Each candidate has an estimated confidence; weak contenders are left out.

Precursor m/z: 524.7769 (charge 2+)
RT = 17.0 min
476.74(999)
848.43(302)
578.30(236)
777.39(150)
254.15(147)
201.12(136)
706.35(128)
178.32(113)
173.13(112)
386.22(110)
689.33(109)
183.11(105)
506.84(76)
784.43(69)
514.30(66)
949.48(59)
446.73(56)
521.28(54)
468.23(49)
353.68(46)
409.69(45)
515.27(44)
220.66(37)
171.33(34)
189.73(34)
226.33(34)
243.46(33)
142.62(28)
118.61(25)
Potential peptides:
1. VTAAQGAGM[+15.9949]VK | very strong
Explained intensity: 50%; Bonds covered: 6 of 10; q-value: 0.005; Stretches of unproven order: A7-K11
Peaks accounted for: 848.43 = y9, 578.30 = y6, 777.39 = y8, 254.15 = b3-H2O, 201.12 = b2, 706.35 = y7, 173.13 = a2, 689.33 = y7-NH3, 183.11 = b2-H2O, 784.43 = y9-CH4SO, 514.30 = y6-CH4SO, 949.48 = y10, 521.28 = y5, 353.68 = y7++

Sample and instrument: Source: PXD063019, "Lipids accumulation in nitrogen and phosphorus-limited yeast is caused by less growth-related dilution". Species listed for the study: Yarrowia lipolytica and Rhodotorula toruloides. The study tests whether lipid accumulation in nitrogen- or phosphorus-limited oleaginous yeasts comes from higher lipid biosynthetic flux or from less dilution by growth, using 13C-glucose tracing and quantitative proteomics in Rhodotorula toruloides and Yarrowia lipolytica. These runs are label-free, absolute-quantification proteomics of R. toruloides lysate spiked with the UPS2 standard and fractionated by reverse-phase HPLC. Conditions of this sample: strain: IFO0880; material: cells; method: label-free data-dependent acquisition, Orbitrap Fusion Lumos. Digestion: trypsin. Fragmentation | HCD.